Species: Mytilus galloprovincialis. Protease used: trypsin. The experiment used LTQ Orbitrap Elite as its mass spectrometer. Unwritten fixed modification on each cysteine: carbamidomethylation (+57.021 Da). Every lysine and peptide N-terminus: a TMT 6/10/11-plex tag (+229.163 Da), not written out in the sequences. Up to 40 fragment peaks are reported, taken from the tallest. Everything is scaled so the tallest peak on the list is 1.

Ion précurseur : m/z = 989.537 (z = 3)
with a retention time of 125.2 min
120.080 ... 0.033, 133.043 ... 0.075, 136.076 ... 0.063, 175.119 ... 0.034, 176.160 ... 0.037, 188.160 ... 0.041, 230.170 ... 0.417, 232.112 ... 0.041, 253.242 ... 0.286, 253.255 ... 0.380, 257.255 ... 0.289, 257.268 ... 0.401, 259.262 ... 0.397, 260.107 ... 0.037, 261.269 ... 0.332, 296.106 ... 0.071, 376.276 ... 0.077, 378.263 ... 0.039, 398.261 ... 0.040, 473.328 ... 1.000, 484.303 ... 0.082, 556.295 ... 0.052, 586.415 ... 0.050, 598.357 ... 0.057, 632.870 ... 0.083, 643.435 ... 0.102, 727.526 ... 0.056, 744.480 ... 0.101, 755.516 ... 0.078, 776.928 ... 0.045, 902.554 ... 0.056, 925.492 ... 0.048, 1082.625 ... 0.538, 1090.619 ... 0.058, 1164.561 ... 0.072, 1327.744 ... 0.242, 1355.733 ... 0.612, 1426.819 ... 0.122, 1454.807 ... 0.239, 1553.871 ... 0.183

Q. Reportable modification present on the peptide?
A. No reportable modification.

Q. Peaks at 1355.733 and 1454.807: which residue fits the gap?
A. The distance between the peaks is 99.074, which fits the residue mass of valine (V), 99.068.

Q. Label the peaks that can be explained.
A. 133.043 (immonium C(cam)) | 136.076 (immonium Y) | 230.170 (tag ion) | 232.112 (internal CV-CO) | 260.107 (internal CV) | 376.276 (y1) | 378.263 (b3²⁺) | 398.261 (b2) | 473.328 (y2) | 484.303 (b5²⁺) | 586.415 (y3) | 598.357 (b7²⁺) | 643.435 (y4) | 727.526 (a3) | 744.480 (y5) | 755.516 (b3) | 902.554 (y7) | 1082.625 (b6) | 1090.619 (y9) | 1327.744 (a8) | 1355.733 (b8) | 1426.819 (a9) | 1454.807 (b9) | 1553.871 (b10)

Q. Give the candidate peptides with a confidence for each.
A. PAKPDDICVVCYTSGTTGLPK (almost certain)

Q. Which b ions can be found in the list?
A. b2, b3, b5, b6, b7, b8, b9 and b10.

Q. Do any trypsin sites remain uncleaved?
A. The peptide contains none.

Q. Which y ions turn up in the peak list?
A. y1, y2, y3, y4, y5, y7 and y9.

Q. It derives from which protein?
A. Long-chain-fatty-acid--CoA ligase (MGAL_10B018154, A0A8B6BMF4), residues 247 to 267.